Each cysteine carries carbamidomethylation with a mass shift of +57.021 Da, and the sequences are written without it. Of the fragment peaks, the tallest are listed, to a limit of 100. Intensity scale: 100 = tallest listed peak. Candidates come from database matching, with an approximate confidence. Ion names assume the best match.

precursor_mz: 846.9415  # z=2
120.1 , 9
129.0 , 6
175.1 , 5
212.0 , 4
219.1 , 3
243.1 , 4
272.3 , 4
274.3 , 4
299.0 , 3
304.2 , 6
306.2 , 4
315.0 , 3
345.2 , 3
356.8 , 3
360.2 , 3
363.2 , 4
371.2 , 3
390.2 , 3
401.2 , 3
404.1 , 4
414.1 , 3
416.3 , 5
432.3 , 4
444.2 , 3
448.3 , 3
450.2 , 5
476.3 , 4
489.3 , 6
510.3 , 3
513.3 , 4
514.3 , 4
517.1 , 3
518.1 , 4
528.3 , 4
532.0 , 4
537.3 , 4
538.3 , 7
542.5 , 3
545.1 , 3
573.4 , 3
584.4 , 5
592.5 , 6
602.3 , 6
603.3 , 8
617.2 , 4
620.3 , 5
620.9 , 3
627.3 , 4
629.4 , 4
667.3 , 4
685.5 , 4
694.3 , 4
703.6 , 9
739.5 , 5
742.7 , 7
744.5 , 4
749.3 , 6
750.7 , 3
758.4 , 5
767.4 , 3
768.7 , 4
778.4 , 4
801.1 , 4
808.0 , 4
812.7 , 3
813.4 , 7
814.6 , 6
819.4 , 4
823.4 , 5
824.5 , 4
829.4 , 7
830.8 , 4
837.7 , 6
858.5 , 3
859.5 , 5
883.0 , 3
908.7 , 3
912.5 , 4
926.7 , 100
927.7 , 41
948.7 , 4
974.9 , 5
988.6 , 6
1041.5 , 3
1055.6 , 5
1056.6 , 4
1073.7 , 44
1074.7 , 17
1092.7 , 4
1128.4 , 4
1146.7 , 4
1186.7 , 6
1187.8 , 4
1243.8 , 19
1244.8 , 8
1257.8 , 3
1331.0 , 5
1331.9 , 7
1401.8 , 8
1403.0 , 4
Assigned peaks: 175.1: y(1) +R; 416.3: y(4) +AGL; 758.4: y(8); 926.7: y(10) +PA; 1073.7: y(11) +F; 1186.7: y(12) +L; 1243.8: y(13) +G; 1401.8: y(15) +AS; 363.2: b(4); 450.2: b(5) +S; 620.3: b(7) +GL; 767.4: b(8) +F; 908.7: y(10)-H2O; 1055.6: y(11)-H2O; 432.3: b(5)-H2O; 489.3: b(6)-H2O; 602.3: b(7)-H2O; 603.3: b(7)-NH3; 749.3: b(8)-H2O; 739.5: a(8); 120.1: immonium F; 927.7: y(10) M+1; 1074.7: y(11) M+1; 1187.8: y(12) M+1; 1244.8: y(13) M+1; 1403.0: y(15) M+1
Assignment: GSM[+15.9949]ASGLFPAGTIAAGLR - confident, 99%
Chemical formula: C73H121N21O23S | Calculated mass: 1691.8665 Da | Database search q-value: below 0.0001 | From protein: Uncharacterized protein (TGME49_289540, S8EZZ7) | Residues: 867-884 | Protein's organism: Toxoplasma gondii | Measured neutral mass: 1691.868 Da | Stretches of unproven order: G1-M3, P9-A10, G11-A14, A15-L17

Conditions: Material from Toxoplasma gondii was analysed. Isolated conoid preparation run on 12% Bis-Tris SDS-PAGE, lanes cut into three sections and pooled, in-gel trypsin digestion; 2 h gradient on C18 CSH nanocolumn, Orbitrap Eclipse OT-IT-HCD. Protease: trypsin. Acquisition instrument: Orbitrap Eclipse. MS2 resolution: low (0.5 m/z tolerance).